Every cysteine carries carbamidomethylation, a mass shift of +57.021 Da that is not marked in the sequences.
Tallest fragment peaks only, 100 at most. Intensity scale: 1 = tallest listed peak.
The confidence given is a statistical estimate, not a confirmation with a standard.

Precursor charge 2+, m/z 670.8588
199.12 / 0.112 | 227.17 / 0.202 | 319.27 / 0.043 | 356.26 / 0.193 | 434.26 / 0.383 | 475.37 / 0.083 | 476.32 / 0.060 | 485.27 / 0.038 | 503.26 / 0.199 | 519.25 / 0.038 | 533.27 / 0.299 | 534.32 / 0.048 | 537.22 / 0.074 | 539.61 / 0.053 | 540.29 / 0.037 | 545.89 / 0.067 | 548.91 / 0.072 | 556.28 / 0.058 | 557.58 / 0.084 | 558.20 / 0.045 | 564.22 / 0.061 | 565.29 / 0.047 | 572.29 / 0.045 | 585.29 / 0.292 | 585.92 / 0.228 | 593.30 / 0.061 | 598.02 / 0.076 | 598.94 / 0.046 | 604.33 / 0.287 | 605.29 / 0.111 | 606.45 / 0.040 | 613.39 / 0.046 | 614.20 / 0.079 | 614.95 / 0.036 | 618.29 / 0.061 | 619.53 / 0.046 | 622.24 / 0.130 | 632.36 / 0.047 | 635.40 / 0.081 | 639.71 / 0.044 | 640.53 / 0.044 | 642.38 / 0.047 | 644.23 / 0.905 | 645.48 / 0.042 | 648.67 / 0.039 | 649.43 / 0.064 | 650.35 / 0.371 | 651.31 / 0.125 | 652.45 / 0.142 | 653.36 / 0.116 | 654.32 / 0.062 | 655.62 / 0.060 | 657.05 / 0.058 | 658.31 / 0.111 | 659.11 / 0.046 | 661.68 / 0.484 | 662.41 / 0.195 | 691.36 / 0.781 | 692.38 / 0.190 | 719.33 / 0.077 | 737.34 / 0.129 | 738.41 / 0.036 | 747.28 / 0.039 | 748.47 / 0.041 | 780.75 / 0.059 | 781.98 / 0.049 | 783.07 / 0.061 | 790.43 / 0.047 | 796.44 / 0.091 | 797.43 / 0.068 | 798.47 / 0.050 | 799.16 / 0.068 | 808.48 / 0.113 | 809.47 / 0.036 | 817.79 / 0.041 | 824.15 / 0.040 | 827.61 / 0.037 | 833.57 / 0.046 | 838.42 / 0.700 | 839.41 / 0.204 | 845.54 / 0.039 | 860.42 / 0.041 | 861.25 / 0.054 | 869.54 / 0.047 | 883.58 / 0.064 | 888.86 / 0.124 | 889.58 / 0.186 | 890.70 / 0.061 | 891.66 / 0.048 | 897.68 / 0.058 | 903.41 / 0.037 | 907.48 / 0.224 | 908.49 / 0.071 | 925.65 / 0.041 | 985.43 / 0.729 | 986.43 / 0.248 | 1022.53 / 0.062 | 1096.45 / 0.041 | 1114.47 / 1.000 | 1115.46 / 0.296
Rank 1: LLEFFSAVDTAK, 0.99
Mods: none | Precursor mass error: +0.5 ppm | Bonds covered: 8 of 11 | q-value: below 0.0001 | Neutral mass: 1339.703 Da | Order taken from the database: T10-K12
What each peak is:
199.12,a2
227.17,b2
319.27,y3
356.26,b3
434.26,y4
475.37,a4
485.27,b4-H2O
503.26,b4
533.27,y5
534.32,y5 iso1
604.33,y6
605.29,y6 iso1
632.36,b5-H2O
650.35,b5
651.31,b5 iso1
661.68,p-H2O²⁺
691.36,y7
692.38,y7 iso1
719.33,b6-H2O
737.34,b6
738.41,b6 iso1
790.43,b7-H2O
808.48,b7
809.47,b7 iso1
838.42,y8
839.41,y8 iso1
907.48,b8
908.49,b8 iso1
985.43,y9
986.43,y9 iso1
1022.53,b9
1114.47,y10
1115.46,y10 iso1

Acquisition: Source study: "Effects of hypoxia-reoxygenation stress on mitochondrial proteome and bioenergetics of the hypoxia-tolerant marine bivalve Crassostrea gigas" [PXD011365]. organism=Magallana gigas. Sample conditions: material: gill mitochondria; extract: phosphoprotein-enriched mitochondrial proteins. Proteolysis: trypsin. Ions fragmented via CID. Fragment masses are of low resolution, good to about 0.5 m/z.